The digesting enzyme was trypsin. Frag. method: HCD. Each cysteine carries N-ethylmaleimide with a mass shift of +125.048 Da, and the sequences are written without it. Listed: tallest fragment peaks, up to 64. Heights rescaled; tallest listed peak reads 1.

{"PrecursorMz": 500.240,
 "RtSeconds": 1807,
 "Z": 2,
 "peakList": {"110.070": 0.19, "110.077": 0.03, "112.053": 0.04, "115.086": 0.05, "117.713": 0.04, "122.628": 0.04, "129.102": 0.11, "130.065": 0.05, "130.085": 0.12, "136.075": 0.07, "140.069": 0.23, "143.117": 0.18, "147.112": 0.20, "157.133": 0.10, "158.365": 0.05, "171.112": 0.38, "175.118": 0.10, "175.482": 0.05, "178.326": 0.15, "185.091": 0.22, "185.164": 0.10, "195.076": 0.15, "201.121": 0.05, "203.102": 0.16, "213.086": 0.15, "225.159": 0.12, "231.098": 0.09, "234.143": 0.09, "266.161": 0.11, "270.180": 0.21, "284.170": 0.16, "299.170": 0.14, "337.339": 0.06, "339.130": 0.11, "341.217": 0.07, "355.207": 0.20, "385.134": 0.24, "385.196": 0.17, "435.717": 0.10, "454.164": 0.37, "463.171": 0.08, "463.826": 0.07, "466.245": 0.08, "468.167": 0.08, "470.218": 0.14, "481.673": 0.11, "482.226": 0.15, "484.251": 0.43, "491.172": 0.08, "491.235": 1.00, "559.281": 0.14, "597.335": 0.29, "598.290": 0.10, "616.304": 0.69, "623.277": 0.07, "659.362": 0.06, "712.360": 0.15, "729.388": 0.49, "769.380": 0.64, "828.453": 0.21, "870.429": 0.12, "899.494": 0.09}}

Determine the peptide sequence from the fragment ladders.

Precursor m/z 500.240 at 2+ works out to 998.465 Da neutral mass.

y ladder from the C-terminus, baseline water + proton = 19.018:
y1 147.112: +128.094 = K
y2 284.170: +137.058 = H
y3 355.207: +71.037 = A
y4 484.251: +129.044 = E
y5 597.335: +113.084 = L/I
y6 712.360: +115.025 = D
y7 769.380: +57.020 = G
y8 870.429: +101.049 = T
Remaining mass between the last y ion and MH+: 129.04 = E

The assignment is ETGDIEAHK, and calculation gives its mass as 998.467 Da. These steps cannot tell L from I.

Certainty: 99%
Matched peaks: Imm-H = 110.070; y1-H2O = 129.102; y1-NH3 = 130.085; y1 = 147.112; a2 = 203.102; b2-H2O = 213.086; b2 = 231.098; y2-H2O = 266.161; y2 = 284.170; y5++ = 299.170; y3 = 355.207; b4-H2O = 385.134; y7++ = 385.196; y8++ = 435.717; y4-H2O = 466.245; y4 = 484.251; precursor-H2O++ = 491.235; y5 = 597.335; y6 = 712.360; y7 = 769.380; y8 = 870.429